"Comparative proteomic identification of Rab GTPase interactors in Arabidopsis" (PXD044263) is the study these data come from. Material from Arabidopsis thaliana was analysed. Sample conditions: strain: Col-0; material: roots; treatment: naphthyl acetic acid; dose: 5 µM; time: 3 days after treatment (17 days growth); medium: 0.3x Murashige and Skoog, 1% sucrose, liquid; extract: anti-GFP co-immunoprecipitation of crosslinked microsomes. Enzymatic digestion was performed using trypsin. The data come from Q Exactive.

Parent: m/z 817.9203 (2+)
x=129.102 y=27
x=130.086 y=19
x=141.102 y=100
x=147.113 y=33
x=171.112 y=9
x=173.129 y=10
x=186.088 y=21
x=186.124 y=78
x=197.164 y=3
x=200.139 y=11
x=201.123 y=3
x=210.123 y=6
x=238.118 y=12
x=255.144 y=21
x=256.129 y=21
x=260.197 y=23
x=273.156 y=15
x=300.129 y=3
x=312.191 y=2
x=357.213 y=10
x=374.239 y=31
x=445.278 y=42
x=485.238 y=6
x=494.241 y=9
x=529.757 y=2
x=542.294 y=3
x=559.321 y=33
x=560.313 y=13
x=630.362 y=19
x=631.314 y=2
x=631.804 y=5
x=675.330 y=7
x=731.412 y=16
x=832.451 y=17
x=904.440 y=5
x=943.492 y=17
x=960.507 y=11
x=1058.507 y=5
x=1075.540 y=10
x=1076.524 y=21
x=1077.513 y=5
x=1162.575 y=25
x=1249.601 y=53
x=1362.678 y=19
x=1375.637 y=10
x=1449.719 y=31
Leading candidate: (cam)-KSISSDQTTANANIK
Estimated confidence: moderate
Alternatives: K(cam)SISSDQTTANANIK [very weak]
The doubt is over which residue is modified.
Observed mass: 1633.826 Da
Assignments for the first candidate:
- y1-H2O, 129.10
- y1-NH3, 130.09
- y1, 147.11
- int(SI-CO), 173.13
- int(AN), 186.09
- b1, 186.12
- int(SI), 201.12
- b2-H2O, 255.14
- b2-NH3, 256.13
- y2, 260.20
- b2, 273.16
- int(NAN), 300.13
- y3-NH3, 357.21
- y3, 374.24
- y4, 445.28
- b9-H2O^2+, 494.24
- b10-H2O^2+, 529.76
- b5-H2O, 542.29
- y5, 559.32
- b5, 560.31
- y6, 630.36
- b12^2+, 631.31
- b6, 675.33
- y7, 731.41
- y8, 832.45
- b8, 904.44
- y9-NH3, 943.49
- y9, 960.51
- b10-H2O, 1058.51
- y10, 1075.54
- b10, 1076.52
- y11, 1162.58
- y12, 1249.60
- y13, 1362.68
- b13, 1375.64
- y14, 1449.72